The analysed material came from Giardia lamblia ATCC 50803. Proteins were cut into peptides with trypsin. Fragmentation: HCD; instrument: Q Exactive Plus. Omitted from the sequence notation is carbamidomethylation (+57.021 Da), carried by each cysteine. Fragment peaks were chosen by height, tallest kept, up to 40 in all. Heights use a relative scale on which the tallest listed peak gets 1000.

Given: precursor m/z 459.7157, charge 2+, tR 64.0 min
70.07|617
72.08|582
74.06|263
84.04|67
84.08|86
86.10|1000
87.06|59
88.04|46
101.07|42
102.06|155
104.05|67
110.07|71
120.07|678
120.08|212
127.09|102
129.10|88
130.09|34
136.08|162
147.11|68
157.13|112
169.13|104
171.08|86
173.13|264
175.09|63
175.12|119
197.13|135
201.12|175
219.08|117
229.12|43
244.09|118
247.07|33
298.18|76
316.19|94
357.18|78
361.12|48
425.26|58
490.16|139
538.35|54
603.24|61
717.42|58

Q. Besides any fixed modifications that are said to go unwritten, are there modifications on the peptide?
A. Negative.

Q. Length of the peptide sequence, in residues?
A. 8 residues.

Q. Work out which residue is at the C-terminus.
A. Threonine, i.e. T.

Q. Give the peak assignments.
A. 120.07: y1, 316.19: y3, 247.07: b2, 361.12: b3, 490.16: b4, 603.24: b5, 102.06: y1-H2O, 201.12: y2-H2O, 298.18: y3-H2O, 88.04: a1, 219.08: a2, 169.13: internal PV-CO, 197.13: internal PV, 244.09: internal NE, 357.18: internal NEL, 70.07: P immonium, 72.08: V immonium, 74.06: T immonium, 84.04: E-H2O immonium, 86.10: L/I immonium, 87.06: N immonium, 104.05: M immonium

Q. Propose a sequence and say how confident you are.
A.
1. DMNELPVT: 0.95